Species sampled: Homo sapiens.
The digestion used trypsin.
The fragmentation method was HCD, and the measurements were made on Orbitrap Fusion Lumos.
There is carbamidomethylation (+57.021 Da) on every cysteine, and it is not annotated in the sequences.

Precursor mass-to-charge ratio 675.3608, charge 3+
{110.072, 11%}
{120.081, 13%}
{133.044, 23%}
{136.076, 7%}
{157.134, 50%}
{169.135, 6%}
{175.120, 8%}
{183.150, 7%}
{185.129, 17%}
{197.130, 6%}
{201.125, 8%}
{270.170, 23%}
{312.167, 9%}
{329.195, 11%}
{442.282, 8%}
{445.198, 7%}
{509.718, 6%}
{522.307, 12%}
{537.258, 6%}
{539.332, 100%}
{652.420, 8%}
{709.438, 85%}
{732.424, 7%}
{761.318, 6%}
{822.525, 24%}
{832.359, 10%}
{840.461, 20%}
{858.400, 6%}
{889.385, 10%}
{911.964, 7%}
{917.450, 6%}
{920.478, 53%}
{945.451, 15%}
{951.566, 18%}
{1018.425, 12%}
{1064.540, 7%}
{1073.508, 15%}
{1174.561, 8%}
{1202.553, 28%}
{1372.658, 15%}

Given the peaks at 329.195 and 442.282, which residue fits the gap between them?
Observed 113.087, residue mass 113.084, matched to leucine or isoleucine (L/I).

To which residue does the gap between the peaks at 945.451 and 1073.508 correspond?
Gap: 128.057 | Match: glutamine (Q) | Residue mass: 128.059

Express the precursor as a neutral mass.
Applying (m/z − 1.00728) × 3 yields 2023.061 Da.

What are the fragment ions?
133.044 -> C(cam) immonium, 157.134 -> a2, 175.120 -> y1, 185.129 -> b2, 270.170 -> y5^2+, 312.167 -> y3-NH3, 329.195 -> y3, 442.282 -> y4, 522.307 -> y5-NH3, 537.258 -> b9^2+, 539.332 -> y5, 652.420 -> y6, 709.438 -> y7, 732.424 -> y13^2+, 822.525 -> y8, 832.359 -> b7, 840.461 -> y15^2+, 911.964 -> y16-NH3^2+, 917.450 -> a8, 920.478 -> y16^2+, 945.451 -> b8, 951.566 -> y9, 1073.508 -> b9, 1174.561 -> a10, 1202.553 -> b10, 1372.658 -> b12

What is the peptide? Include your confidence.
- ALCTDRDLQEIGIPLGPR	99%

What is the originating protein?
Triacylglycerol hydrolase DDHD2 (DDHD2, O94830), residues 417 to 434.

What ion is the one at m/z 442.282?
You are looking at y4 at m/z 442.282, which corresponds to the last 4 residues (LGPR), charge 1+.

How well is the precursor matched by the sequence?
Expected m/z 675.3580; deviation +4.2 ppm.

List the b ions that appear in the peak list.
b2, b7, b8, b9, b10 and b12.